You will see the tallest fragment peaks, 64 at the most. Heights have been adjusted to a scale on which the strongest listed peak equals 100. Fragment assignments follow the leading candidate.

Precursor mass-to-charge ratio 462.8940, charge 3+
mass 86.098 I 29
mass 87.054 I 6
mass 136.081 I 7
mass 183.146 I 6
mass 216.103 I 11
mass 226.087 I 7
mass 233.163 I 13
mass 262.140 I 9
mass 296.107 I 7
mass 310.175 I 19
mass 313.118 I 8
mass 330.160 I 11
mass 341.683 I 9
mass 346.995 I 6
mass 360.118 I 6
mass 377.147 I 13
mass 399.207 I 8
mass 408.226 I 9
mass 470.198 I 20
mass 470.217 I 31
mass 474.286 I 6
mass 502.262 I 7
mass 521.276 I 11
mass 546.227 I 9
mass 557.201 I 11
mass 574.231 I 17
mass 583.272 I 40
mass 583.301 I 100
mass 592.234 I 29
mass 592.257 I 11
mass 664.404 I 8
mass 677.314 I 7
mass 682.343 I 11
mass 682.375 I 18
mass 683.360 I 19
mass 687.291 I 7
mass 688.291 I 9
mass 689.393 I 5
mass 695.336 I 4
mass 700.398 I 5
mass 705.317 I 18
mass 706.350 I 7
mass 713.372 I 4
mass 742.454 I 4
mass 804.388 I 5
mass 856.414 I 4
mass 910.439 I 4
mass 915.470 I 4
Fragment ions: 310.175 -> y2 +YK; 470.198 -> y3 +C(+57.02); 341.683 -> y5++ +VI; 592.234 -> b5; 705.317 -> b6 +L; 804.388 -> b7 +V; 313.118 -> b3-NH3; 574.231 -> b5-H2O; 688.291 -> b6-NH3; 377.147 -> NFD internal; 86.098 -> Imm-L/I; 87.054 -> Imm-N
Proposed sequence: SQNFDLVIC(+57.02)YK - 0.90
PTMs: carbamidomethylation on C9
Chemical formula: C62H95N15O19S
Backbone bonds with an ion: 5 of 10
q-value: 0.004
Protein match: DNA mismatch repair protein Msh6 (MSH6, P52701)
Location: 418-428
Precursor neutral mass: 1385.660 Da

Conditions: The sample originates from Homo sapiens. Recorded for this sample: strain: 201B7 induced pluripotent stem cell line (passage 32); material: cell lysate tryptic digest. Proteolysis was carried out with trypsin. Measured on TripleTOF 5600.